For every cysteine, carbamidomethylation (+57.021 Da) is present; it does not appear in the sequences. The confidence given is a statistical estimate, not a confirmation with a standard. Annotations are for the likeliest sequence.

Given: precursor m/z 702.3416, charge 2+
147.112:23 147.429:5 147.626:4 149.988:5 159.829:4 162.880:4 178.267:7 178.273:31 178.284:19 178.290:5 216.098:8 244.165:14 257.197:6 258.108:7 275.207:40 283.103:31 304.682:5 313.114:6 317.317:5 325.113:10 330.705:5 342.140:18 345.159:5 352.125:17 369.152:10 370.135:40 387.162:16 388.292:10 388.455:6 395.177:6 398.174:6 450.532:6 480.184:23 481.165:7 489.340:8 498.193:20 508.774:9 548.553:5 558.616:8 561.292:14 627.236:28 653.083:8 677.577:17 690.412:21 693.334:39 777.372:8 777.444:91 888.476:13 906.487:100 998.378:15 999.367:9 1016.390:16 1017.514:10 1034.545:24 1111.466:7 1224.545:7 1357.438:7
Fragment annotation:
147.112  y1
216.098  SQ internal
257.197  y2-H2O
258.108  QE internal
275.207  y2
283.103  b3
342.140  a4
352.125  b4-H2O
370.135  b4
387.162  GNSQ internal
388.292  y3
480.184  b5-H2O
481.165  b5-NH3
489.340  y4
498.193  b5
508.774  y9-H2O 2+
561.292  y10 2+
627.236  b6
690.412  y6
693.334  prec-H2O 2+
777.444  y7
888.476  y8-H2O
906.487  y8
998.378  b10-H2O
999.367  b10-NH3
1016.390  b10
1017.514  y9-NH3
1034.545  y9
1111.466  b11-H2O
What it could be:
1. [-17.0265]-QGNSQESSNTIKK	0.99
Modifications: cyclisation to pyroglutamate on the N-terminus
Formula: C56H94N18O24
Monoisotopic mass: 1402.6688 Da
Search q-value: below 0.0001
Protein match: Fanconi anemia group J protein (BRIP1, Q9BX63)
Protein's organism: Homo sapiens
Observed mass: 1402.669 Da
Order taken from the database: Q1-N3, S8-N9

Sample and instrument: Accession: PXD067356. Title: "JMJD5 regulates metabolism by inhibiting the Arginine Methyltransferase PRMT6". Organisms in this study: Homo sapiens and Mus musculus. Sample conditions: genotype: JMJD5 wild type. Enzyme used for proteolysis: trypsin. Setup: Orbitrap Fusion Lumos, HCD.